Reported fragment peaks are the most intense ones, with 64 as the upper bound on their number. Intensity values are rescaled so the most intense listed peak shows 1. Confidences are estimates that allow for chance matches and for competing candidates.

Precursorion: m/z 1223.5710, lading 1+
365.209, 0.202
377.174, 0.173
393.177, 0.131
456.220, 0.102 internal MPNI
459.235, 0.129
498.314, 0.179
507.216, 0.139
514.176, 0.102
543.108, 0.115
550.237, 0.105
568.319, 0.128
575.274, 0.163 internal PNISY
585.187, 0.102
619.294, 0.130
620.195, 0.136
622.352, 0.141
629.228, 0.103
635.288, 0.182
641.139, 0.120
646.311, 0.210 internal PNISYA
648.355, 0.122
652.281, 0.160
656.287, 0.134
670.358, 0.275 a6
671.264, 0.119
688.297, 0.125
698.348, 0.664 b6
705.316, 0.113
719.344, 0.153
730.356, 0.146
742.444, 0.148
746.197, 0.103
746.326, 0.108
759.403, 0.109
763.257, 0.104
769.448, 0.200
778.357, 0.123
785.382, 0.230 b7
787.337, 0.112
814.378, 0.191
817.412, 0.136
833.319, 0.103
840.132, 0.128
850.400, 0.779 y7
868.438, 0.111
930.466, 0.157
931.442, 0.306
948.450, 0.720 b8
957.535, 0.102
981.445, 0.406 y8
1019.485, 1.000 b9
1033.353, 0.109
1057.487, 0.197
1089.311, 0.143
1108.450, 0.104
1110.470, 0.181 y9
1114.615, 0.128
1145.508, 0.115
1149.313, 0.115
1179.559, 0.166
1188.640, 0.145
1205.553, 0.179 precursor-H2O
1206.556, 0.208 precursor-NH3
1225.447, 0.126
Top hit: IEMPNISYAW
Chance of being right: 99%
Competing matches: none
Molecular formula: C57H82N12O16S
Theoretical neutral mass: 1222.5692 Da
Precursor error: -4.5 ppm
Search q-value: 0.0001
Observed mass: 1222.564 Da
Order not fixed by the main ion series: P4-I6

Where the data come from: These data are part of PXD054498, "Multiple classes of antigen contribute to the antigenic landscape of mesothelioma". The sample was obtained from Homo sapiens. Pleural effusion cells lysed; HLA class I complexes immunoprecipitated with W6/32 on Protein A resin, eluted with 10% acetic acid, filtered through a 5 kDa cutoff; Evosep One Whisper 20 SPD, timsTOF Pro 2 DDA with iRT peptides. Sample details: material: pleural effusion cells; clinical group: epithelioid malignant pleural mesothelioma; extract: HLA class I peptides (W6/32 immunoprecipitation). Enzyme field: none; sample not digested. The experiment used Bruker Daltonics timsTOF series as its mass spectrometer.